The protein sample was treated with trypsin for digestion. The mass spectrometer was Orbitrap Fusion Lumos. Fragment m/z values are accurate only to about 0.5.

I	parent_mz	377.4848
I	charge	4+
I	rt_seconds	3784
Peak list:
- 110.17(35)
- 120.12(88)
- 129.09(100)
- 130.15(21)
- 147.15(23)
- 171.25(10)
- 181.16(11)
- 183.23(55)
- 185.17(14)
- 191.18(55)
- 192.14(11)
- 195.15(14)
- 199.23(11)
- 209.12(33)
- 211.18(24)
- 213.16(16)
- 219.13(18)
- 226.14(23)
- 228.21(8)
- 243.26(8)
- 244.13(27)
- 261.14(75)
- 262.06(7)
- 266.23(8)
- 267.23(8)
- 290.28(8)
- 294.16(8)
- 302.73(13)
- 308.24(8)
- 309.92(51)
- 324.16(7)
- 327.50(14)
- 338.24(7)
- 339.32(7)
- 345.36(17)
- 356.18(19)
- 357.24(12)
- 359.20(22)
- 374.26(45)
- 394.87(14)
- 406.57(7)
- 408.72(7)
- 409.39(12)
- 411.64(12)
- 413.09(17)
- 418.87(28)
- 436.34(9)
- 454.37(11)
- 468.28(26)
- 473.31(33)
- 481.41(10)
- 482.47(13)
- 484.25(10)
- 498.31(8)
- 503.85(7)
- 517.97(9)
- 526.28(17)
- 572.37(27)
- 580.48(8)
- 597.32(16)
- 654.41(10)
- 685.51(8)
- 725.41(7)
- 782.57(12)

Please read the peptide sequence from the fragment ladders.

Precursor: m/z 377.4848; charge: 4+; neutral mass: 1505.910 Da.

y series, read from the C-terminus, starting from water plus a proton (19.018):
y1 147.15: +128.13 = K/Q
y2 261.14: +113.99 = N
y3 374.26: +113.12 = L/I
y4 473.31: +99.05 = V
y5 572.37: +99.06 = V
y6 685.51: +113.14 = L/I
y7 782.57: +97.06 = P
Delta mass, final y ion to intact peptide (MH+): 724.35 = a gap of unknown composition

Here is the b series, read from the N-terminus and starting from a proton (1.007):
b2 219.13: +218.12 = maybe A + F, or A + M(+15.99), or M + S; order not shown
b3 290.28: +71.15 = A
b5 484.25: +193.97 = maybe G + H, or P + P; order not shown
b6 597.32: +113.07 = L/I
b7 725.41: +128.09 = K/Q

Combined: <218.12>A<193.97>L(K/Q)PLVVLN(K/Q). These steps give only the mass of each gap. Read L as L or I.

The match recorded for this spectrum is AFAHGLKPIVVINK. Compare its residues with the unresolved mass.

- AF: calculated 218.106, observed 218.12
- HG: calculated 194.080, observed 193.97
Its calculated mass is 1505.908 Da, and the precursor gives 1505.910.

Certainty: secure
Interpreted peaks: 110.17 [immonium H] | 120.12 [immonium F] | 129.09 [y1-18] | 147.15 [y1] | 191.18 [a2] | 219.13 [b2] | 244.13 [y2-17] | 261.14 [y2] | 290.28 [b3] | 374.26 [y3] | 406.57 [y11(3+)] | 468.28 [b9(2+)] | 473.31 [y4] | 484.25 [b5] | 517.97 [b10(2+)] | 572.37 [y5] | 597.32 [b6] | 685.51 [y6] | 725.41 [b7] | 782.57 [y7]